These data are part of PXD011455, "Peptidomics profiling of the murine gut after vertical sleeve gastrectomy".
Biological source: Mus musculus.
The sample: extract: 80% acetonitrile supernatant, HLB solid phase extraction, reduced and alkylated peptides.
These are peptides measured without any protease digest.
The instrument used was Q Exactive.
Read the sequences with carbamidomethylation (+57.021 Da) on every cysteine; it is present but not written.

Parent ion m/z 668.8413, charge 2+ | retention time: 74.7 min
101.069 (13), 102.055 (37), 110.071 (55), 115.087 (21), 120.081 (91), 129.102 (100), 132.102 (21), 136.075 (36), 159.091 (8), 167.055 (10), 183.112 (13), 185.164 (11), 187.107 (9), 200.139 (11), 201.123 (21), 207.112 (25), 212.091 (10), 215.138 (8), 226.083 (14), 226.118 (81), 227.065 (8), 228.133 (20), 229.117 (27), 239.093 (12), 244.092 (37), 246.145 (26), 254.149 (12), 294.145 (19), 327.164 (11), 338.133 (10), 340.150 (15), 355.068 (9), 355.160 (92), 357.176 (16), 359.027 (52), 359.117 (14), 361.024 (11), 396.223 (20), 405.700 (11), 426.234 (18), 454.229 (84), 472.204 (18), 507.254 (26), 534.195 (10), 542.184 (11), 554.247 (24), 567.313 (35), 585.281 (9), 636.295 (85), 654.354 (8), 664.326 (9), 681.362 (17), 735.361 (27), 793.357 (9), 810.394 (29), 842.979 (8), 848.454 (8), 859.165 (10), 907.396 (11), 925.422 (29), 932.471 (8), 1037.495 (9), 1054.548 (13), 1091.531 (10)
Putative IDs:
* [Gln->pyro-Glu]-QGLPQEVLNENL, high, 99%
Mods: cyclisation to pyroglutamate on the N-terminus
Formula: C58H93N15O21
Precursor error: +0.7 ppm
Share of listed intensity explained: 23%
From protein: Alpha-S1-casein (CSN1S1, P02662)
Organism: Bos taurus
Observed mass: 1335.668 Da
Order not shown by the fragments: Q1-Q5, N9-E10
Labelled peaks:
101.069 13 imm Q
102.055 37 imm E
110.071 55 unknown
115.087 21 unknown
120.081 91 unknown
129.102 100 unknown
132.102 21 y1
136.075 36 unknown
159.091 8 unknown
167.055 10 unknown
183.112 13 unknown
185.164 11 unknown
187.107 9 unknown
200.139 11 unknown
201.123 21 unknown
207.112 25 unknown
212.091 10 unknown
215.138 8 unknown
226.083 14 unknown
226.118 81 unknown
227.065 8 unknown
228.133 20 y2-H2O
229.117 27 y2-NH3
239.093 12 unknown
244.092 37 unknown
246.145 26 y2
254.149 12 a3
294.145 19 unknown
327.164 11 unknown
338.133 10 unknown
340.150 15 unknown
355.068 9 unknown
355.160 92 unknown
357.176 16 y3-H2O
359.027 52 unknown
359.117 14 unknown
361.024 11 unknown
396.223 20 unknown
405.700 11 unknown
426.234 18 unknown
454.229 84 unknown
472.204 18 y4-NH3
507.254 26 b5
534.195 10 unknown
542.184 11 unknown
554.247 24 unknown
567.313 35 unknown
585.281 9 y5-NH3
636.295 85 b6
654.354 8 unknown
664.326 9 unknown
681.362 17 unknown
735.361 27 b7
793.357 9 unknown
810.394 29 unknown
842.979 8 unknown
848.454 8 b8
859.165 10 unknown
907.396 11 unknown
925.422 29 unknown
932.471 8 unknown
1037.495 9 unknown
1054.548 13 unknown
1091.531 10 b10